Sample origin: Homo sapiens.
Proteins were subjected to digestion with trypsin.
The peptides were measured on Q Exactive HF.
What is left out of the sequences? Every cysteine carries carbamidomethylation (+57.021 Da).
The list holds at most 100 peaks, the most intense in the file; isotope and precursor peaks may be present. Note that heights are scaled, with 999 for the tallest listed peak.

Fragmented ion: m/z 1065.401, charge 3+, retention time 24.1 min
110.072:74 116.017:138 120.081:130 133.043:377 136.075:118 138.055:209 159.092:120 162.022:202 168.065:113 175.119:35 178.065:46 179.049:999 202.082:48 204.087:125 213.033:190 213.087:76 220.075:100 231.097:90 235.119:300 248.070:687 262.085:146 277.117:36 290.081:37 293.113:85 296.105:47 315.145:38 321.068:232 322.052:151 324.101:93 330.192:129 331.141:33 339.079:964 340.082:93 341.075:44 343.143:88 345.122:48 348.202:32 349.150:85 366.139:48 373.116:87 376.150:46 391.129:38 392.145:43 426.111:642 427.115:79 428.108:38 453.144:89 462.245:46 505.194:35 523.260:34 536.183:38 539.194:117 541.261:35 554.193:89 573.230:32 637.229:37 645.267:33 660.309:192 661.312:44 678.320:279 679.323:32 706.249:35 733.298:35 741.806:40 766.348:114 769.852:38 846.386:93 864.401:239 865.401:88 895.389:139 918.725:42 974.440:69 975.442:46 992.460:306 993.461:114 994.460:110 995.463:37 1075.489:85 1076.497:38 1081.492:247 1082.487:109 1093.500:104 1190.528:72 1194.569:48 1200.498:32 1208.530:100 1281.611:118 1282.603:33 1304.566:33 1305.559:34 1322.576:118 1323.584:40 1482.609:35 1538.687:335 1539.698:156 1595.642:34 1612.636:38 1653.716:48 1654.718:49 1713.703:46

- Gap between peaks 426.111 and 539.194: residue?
  Gap of 113.083 observed, consistent with residue mass 113.084 for leucine or isoleucine (L/I).

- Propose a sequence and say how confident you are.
  HPINSEWQTDNCETCTCYETEISCC
Confidence in the match: near certain

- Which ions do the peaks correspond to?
  179.049: y(1); 339.079: y(2); 426.111: y(3); 539.194: y(4); 235.119: b(2); 348.202: b(3); 462.245: b(4); 678.320: b(6); 864.401: b(7); 992.460: b(8); 1093.500: b(9); 1208.530: b(10); 1322.576: b(11); 1482.609: b(12); 741.806: b(12)²⁺; 321.068: y(2)-H2O; 330.192: b(3)-H2O; 660.309: b(6)-H2O; 846.386: b(7)-H2O; 974.440: b(8)-H2O; 1075.489: b(9)-H2O; 1190.528: b(10)-H2O; 1304.566: b(11)-H2O; 1305.559: b(11)-NH3; 733.298: b(12)-NH3²⁺; 202.082: int(NS); 213.087: int(ET-H2O); 220.075: int(SC-CO); 231.097: int(ET); 248.070: int(SC); 262.085: int(TC); 290.081: int(CE); 293.113: int(YE); 296.105: int(CY-CO); 315.145: int(WQ); 324.101: int(CY); 373.116: int(CET-H2O); 391.129: int(CET); 453.144: int(CYE); 541.261: int(PINSE); 554.193: int(TCYE); 110.072: imm(H); 133.043: imm(C(cam)); 136.075: imm(Y); 159.092: imm(W); 340.082: y(2) 13C; 427.115: y(3) 13C; 661.312: b(6)-H2O 13C; 679.323: b(6) 13C; 865.401: b(7) 13C; 975.442: b(8)-H2O 13C; 993.461: b(8) 13C; 994.460: b(8) 13C2; 995.463: b(8) 13C3; 1076.497: b(9)-H2O 13C; 1323.584: b(11) 13C